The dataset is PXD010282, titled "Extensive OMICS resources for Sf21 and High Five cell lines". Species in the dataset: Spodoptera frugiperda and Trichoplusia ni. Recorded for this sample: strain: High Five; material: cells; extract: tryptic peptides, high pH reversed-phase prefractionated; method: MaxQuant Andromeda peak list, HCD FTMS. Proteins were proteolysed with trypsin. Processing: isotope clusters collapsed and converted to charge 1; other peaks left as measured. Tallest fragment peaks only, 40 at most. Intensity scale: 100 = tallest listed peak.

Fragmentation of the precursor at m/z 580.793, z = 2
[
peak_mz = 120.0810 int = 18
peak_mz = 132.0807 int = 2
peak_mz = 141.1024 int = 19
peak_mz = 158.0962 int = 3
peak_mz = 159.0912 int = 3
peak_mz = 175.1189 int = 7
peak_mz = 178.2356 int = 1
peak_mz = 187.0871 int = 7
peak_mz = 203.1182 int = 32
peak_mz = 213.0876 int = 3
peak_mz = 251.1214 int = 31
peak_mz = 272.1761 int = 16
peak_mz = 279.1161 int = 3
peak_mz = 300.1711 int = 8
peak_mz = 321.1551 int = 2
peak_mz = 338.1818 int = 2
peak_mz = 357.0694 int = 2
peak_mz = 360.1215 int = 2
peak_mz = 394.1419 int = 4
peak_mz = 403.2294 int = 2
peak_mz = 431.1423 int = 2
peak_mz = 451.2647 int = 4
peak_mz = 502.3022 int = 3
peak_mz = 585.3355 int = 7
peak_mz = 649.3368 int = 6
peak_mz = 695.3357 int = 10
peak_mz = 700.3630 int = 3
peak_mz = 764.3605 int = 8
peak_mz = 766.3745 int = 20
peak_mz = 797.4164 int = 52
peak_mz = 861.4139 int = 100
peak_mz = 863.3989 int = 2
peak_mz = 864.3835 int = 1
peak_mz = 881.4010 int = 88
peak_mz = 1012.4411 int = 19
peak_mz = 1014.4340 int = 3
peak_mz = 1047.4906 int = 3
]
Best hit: LWPDM(+15.99)VVER
Conf.: 0.99
Molecular formula: C52H81N13O15S; Bond coverage: 7 of 8; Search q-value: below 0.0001; Measured neutral mass: 1159.571 Da; Order not shown by the fragments: V7-E8
Labelled peaks: 175.1189 y1 | 403.2294 y3 | 502.3022 y4 | 649.3368 y5 | 764.3605 y6 | 861.4139 y7 | 1047.4906 y8 | 300.1711 b2 | 585.3355 y5-CH4SO | 700.3630 y6-CH4SO | 797.4164 y7-CH4SO | 272.1761 a2 | 360.1215 PDM(+15.99) internal | 159.0912 immonium W